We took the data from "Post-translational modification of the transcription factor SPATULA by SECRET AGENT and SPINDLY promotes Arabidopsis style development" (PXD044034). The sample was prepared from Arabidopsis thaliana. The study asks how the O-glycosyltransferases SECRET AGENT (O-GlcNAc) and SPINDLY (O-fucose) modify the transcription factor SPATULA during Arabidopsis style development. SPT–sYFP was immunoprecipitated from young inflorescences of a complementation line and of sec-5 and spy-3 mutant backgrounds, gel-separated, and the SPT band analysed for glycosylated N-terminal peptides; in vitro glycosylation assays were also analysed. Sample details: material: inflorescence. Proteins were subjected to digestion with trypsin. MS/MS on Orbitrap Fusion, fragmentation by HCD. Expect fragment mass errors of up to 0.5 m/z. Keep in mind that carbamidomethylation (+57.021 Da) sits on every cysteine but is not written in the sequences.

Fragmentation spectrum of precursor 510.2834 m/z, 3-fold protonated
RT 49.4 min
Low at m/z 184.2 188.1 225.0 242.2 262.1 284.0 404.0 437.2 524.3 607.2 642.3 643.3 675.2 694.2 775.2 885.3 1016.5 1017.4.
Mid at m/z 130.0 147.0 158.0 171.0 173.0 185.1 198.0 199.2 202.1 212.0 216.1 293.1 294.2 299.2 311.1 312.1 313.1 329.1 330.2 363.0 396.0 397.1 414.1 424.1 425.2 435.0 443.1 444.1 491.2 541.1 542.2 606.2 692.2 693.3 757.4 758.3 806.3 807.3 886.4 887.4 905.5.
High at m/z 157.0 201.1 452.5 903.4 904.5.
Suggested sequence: ALQSLIPNSNKTDK (prob. 99%)
Mods: none
Formula: C65H113N19O23
Theoretical neutral mass: 1527.8257 Da
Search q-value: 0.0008
Observed mass: 1527.828 Da
Order taken from the database: A1-L2, Q3-L5, S9-N10
Matched peaks:
- y1-NH3, 130.0
- y1, 147.0
- a2, 157.0
- b2, 185.1
- y2, 262.1
- y3, 363.0
- y8++, 452.5
- y4, 491.2
- y6, 692.2
- y7, 806.3
- y8-NH3, 886.4
- y8-NH3 13C, 887.4
- y8, 903.4
- y9, 1016.5